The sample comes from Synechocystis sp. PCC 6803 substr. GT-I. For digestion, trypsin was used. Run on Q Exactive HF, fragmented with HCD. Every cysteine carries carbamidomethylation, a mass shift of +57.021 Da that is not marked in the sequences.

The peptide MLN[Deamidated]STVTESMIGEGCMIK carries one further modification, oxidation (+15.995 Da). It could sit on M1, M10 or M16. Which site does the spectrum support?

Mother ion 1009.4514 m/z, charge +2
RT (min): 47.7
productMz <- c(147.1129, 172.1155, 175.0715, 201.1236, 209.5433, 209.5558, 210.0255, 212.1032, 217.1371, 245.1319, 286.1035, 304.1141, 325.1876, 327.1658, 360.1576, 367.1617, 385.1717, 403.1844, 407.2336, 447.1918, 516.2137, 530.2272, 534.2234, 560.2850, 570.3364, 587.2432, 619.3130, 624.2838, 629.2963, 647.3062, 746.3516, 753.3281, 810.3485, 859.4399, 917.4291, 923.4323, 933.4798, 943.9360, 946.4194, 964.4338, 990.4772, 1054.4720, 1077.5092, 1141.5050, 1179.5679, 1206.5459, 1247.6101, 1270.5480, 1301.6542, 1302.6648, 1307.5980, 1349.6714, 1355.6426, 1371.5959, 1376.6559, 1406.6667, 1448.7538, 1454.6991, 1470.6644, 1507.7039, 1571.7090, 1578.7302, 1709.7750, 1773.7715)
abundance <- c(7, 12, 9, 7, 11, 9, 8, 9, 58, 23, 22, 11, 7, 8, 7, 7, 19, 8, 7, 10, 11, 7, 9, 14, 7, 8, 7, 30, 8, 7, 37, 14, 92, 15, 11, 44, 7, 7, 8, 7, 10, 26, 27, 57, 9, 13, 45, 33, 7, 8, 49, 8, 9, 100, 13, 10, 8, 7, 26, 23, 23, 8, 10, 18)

The modification lies on M16, hence MLN[Deamidated]STVTESMIGEGCM[Oxidation]IK. M16, not M10, is consistent with y5 at 624.2838, y7 at 810.3485 and y8 at 923.4323. y7 at 810.3485, y10 at 1141.5050 and y12 at 1371.5959 can be matched with the modification on M16, but not with it on M1.

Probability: 0.99
Assignments: y1 (147.1129) | int(TV) (201.1236) | a2 (217.1371) | b2 (245.1319) | int(N[Deamidated]ST-H2O) (286.1035) | int(N[Deamidated]ST) (304.1141) | b3 (360.1576) | int(N[Deamidated]STV) (403.1844) | y3 (407.2336) | b4 (447.1918) | b5-H2O (530.2272) | y5-CH4SO (560.2850) | a6 (619.3130) | y5 (624.2838) | b6-H2O (629.2963) | b6 (647.3062) | y7-CH4SO (746.3516) | y6 (753.3281) | y7 (810.3485) | y8-CH4SO (859.4399) | y8 (923.4323) | y17++ (943.9360) | b9-H2O (946.4194) | b9 (964.4338) | y9-CH4SO (990.4772) | y9 (1054.4720) | y10-CH4SO (1077.5092) | y10 (1141.5050) | y11-CH4SO (1206.5459) | y11 (1270.5480) | y12-CH4SO (1307.5980) | y12 (1371.5959) | y13-CH4SO (1406.6667) | y13 (1470.6644) | y14-CH4SO (1507.7039) | y14 (1571.7090) | y16-CH4SO (1709.7750) | y16 (1773.7715)